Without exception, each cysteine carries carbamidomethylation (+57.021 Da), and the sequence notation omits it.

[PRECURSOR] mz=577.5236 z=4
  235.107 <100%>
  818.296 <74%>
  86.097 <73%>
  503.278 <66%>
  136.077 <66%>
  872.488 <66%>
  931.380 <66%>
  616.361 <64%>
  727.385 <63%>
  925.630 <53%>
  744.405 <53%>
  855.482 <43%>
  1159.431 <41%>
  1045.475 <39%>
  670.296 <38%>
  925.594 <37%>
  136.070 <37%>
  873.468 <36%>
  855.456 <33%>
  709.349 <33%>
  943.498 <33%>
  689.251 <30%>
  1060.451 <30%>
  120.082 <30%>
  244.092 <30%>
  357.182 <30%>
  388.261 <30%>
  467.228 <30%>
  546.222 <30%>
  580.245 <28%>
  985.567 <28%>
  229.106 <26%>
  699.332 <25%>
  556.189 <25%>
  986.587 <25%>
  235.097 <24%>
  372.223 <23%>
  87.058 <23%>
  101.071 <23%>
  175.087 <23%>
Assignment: DFSSHDEINNYLQQIDQLK (firm)
Modified residues: none
Molecular formula: C100H151N27O36
Precursor error: -7.0 ppm
Explained intensity: 54%
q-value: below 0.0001
Protein match: Golgin subfamily B member 1 (GOLGB1, Q14789)
Position in protein: 1828-1846
Protein's organism: Homo sapiens
Precursor neutral mass: 2306.065 Da
Residues the ladder does not order: D1-D6, Q17-K19
Peak assignments: {"y3": 388.261, "y4": 503.278, "y5": 616.361, "y7": 872.488, "y8": 985.567, "b6": 689.251, "b7": 818.296, "b8": 931.380, "b10^2": 580.245, "y6-17": 727.385, "y7-17": 855.456, "a2": 235.107, "int. DQ": 244.092, "imm L/I": 86.097, "imm Q": 101.071, "imm F": 120.082, "imm Y": 136.077}

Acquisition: Organism of origin: Homo sapiens. Proteolysis: trypsin. The data come from TripleTOF 5600.